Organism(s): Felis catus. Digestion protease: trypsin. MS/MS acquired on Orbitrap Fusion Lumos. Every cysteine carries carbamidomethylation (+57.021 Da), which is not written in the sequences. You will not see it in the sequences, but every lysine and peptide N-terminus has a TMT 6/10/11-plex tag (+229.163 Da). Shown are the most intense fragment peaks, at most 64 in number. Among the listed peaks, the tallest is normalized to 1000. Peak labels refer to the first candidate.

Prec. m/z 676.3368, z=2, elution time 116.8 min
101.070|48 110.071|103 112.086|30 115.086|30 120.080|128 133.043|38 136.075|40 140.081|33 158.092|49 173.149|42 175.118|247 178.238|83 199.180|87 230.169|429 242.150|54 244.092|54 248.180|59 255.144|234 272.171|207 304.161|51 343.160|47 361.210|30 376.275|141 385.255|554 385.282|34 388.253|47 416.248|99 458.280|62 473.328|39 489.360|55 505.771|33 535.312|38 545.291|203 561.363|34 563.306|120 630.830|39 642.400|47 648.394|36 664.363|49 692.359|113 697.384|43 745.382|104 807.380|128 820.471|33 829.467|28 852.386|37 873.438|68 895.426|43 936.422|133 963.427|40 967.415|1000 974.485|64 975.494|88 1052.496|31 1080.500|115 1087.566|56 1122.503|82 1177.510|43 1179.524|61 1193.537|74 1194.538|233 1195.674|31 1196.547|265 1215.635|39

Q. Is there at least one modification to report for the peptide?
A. No, there is none to report.

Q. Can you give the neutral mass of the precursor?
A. It is 1350.659 Da, since (m/z − 1.00728) × 2 gives that value.

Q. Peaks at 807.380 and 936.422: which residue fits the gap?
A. The gap is 129.042, which matches glutamate (E), residue mass 129.043.

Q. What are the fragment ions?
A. {"y1": 175.118, "y2": 272.171, "y3": 385.255, "y6": 807.380, "y7": 936.422, "b1": 416.248, "b2": 545.291, "b3": 692.359, "b4": 852.386, "b5": 967.415, "b6": 1080.500, "y1-NH3": 158.092, "y2-NH3": 255.144, "a1": 388.253, "a3": 664.363, "R-NH3 immonium": 112.086, "F immonium": 120.080, "C(cam) immonium": 133.043, "intact tag": 230.169}

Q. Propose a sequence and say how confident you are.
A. WEFCDIPR
P(correct): 99%